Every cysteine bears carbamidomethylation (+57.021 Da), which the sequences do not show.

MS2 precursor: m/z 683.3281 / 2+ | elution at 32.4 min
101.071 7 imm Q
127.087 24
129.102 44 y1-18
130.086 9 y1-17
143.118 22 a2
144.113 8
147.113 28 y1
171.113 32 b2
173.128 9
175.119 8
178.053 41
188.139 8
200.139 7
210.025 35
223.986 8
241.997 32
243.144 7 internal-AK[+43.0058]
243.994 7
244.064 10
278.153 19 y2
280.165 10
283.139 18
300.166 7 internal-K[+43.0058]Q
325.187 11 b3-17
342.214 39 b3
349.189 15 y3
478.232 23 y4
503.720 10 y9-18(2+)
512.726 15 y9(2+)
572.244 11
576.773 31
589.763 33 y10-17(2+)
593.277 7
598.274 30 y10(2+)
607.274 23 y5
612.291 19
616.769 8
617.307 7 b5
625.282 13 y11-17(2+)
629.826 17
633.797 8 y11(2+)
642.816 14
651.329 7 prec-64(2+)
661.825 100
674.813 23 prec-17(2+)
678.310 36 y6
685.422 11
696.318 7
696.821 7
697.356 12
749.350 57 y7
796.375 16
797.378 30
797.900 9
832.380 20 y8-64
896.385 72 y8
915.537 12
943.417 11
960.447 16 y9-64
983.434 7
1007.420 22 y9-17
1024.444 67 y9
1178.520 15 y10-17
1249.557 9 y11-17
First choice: VAK[+43.0058]QM[+15.9949]AAEEAMK
Confidence in the match: 0.90
Mods: carbamylation on K3 and oxidation on M5
Mass error: -0.9 ppm
Share of listed intensity explained: 57%
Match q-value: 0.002
Protein: Double-stranded RNA-specific adenosine deaminase (ADAR, P55265)
Protein positions: 667-678
Taxon: Homo sapiens
Neutral mass: 1364.642 Da

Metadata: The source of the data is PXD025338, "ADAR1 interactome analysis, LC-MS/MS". Species of origin: Homo sapiens. Sample conditions: strain: HEK-293T; material: cells. The proteins had been digested by trypsin. Tandem mass spectra were obtained on Q Exactive by means of HCD fragmentation.